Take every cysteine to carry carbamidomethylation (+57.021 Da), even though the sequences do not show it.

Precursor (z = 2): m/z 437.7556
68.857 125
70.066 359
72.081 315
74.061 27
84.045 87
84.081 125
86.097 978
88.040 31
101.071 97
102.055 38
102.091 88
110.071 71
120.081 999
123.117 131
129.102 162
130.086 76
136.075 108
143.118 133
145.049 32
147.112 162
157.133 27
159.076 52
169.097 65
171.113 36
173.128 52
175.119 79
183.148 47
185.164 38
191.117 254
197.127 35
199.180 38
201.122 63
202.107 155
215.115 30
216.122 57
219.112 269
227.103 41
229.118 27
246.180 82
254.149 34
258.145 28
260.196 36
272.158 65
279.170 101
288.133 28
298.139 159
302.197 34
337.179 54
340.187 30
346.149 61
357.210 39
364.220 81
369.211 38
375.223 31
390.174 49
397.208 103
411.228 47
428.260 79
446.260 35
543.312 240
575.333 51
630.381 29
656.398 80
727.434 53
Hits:
1. FALPAEVK	0.99
Modified residues: none
Theoretical neutral mass: 873.4960 Da
Error: +0.7 ppm
Intensity explained: 69%
Bond coverage: 7 of 7
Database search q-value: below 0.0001
Source protein: Pre-B-cell leukemia homeobox interacting protein 1b isoform X1 (pbxip1b, A0AC58HGF3)
Organism: Danio rerio
Labelled peaks: {"70.066": "imm. P", "72.081": "imm. V", "84.045": "imm. E-H2O", "84.081": "imm. K-NH3", "86.097": "imm. L/I", "102.055": "imm. E", "120.081": "imm. F", "129.102": "y1-H2O+", "130.086": "y1-NH3+", "147.112": "y1+", "169.097": "internal PA", "191.117": "a2+", "201.122": "internal EV-CO", "219.112": "b2+", "229.118": "internal EV", "246.180": "y2+", "272.158": "y5++", "298.139": "internal PAE", "357.210": "y3-H2O+", "364.220": "y7++", "375.223": "y3+", "397.208": "internal PAEV", "446.260": "y4+", "543.312": "y5+", "656.398": "y6+", "727.434": "y7+"}

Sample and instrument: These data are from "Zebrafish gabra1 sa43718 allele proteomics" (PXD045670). Species sampled: Danio rerio. The protease here was trypsin. The measurements were made on Q Exactive.